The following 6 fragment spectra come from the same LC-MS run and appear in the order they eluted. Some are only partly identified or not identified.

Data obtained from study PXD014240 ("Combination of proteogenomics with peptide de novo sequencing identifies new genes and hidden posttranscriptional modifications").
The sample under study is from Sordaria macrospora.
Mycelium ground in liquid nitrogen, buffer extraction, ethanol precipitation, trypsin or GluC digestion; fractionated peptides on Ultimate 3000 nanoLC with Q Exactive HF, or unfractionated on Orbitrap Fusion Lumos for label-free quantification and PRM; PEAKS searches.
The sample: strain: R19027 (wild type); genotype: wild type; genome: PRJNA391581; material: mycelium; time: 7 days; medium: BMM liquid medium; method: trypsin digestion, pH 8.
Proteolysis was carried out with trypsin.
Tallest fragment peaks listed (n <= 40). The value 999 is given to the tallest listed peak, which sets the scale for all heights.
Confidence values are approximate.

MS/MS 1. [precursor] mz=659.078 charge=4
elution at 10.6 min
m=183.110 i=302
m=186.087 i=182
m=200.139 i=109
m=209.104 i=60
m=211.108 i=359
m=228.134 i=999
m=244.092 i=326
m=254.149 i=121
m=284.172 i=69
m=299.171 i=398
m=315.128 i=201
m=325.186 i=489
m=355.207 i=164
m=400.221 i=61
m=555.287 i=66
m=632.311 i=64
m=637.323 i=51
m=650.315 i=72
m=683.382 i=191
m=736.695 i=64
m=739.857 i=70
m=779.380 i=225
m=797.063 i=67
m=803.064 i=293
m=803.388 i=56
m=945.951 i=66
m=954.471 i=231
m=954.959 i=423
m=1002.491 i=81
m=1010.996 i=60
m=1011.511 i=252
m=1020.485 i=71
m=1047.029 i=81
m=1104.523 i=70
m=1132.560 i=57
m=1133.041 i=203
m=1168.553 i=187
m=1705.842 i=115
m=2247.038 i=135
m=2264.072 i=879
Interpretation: no reliable match

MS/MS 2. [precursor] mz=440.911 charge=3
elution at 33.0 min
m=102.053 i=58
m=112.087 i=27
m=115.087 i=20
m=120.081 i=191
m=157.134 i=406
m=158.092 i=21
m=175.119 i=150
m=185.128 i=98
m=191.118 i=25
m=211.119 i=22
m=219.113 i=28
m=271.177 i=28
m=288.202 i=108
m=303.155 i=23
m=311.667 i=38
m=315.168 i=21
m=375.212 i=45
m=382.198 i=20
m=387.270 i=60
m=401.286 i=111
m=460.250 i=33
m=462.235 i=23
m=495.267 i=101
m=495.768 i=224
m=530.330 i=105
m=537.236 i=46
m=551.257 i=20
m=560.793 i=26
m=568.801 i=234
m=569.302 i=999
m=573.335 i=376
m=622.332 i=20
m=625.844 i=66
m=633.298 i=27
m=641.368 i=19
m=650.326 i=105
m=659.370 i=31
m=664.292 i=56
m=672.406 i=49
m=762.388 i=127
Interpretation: ALFARPQGFASR - leaning, 75%
Fragment assignments: 112.09 is R-NH3 immonium, 120.08 is F immonium, 157.13 is a2, 158.09 is y1-NH3, 175.12 is y1, 185.13 is b2, 375.21 is internal FAR, 495.27 is y9++, 568.80 is y10++, 762.39 is y7
Probable second peptide in the scan: KDAFSDEEIIR/3 at m/z 441.56, with 288.20 is y2, 315.17 is b3, 401.29 is y3, 462.24 is b4, 530.33 is y4, 659.37 is y5, 664.29 is b6

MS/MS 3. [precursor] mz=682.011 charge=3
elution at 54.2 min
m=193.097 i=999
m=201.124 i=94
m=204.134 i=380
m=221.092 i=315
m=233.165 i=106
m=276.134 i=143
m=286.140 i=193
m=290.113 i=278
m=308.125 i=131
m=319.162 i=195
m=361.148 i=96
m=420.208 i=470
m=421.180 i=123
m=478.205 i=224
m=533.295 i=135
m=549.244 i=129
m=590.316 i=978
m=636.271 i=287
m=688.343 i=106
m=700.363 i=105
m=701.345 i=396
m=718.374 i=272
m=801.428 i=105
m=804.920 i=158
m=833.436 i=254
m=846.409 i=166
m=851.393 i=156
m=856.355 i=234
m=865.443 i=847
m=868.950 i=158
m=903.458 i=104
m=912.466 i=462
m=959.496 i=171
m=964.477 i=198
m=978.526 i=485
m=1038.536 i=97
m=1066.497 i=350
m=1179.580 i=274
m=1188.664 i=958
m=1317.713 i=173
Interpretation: unassigned

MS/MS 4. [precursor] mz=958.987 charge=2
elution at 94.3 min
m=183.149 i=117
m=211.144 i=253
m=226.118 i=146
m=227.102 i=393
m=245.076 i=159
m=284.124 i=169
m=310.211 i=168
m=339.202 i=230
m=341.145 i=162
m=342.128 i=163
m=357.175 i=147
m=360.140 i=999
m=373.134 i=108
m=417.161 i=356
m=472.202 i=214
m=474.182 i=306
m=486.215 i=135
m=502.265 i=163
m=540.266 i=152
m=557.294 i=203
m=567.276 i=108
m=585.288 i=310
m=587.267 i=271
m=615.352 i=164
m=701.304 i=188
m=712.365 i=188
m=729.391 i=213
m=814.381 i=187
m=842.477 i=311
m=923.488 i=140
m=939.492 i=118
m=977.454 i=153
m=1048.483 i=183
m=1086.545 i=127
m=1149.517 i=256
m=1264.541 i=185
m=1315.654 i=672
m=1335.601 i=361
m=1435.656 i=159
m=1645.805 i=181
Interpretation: no peptide assigned

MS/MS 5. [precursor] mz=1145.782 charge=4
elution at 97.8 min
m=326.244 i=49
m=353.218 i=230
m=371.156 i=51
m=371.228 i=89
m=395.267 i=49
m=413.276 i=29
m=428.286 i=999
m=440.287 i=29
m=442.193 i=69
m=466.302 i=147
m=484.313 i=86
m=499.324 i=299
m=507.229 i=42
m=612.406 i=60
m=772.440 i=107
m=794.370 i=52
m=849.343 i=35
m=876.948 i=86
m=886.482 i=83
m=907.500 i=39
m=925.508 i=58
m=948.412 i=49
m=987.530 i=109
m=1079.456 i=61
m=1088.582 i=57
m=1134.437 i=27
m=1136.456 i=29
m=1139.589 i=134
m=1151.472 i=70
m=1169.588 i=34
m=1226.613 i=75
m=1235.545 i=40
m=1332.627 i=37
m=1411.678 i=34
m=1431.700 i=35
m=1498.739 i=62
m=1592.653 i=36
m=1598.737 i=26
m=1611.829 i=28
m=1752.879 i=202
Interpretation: no confident match

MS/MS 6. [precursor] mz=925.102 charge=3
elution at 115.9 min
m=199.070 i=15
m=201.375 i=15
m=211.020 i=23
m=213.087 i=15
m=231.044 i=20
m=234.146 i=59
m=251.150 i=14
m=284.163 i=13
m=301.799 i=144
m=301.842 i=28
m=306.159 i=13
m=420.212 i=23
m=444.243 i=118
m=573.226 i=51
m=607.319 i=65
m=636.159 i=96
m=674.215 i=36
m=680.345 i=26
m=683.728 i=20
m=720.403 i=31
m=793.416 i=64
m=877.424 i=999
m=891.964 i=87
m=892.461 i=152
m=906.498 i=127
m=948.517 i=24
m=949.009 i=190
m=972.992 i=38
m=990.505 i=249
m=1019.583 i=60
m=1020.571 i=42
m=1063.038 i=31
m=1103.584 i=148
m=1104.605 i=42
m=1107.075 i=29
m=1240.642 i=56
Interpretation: none found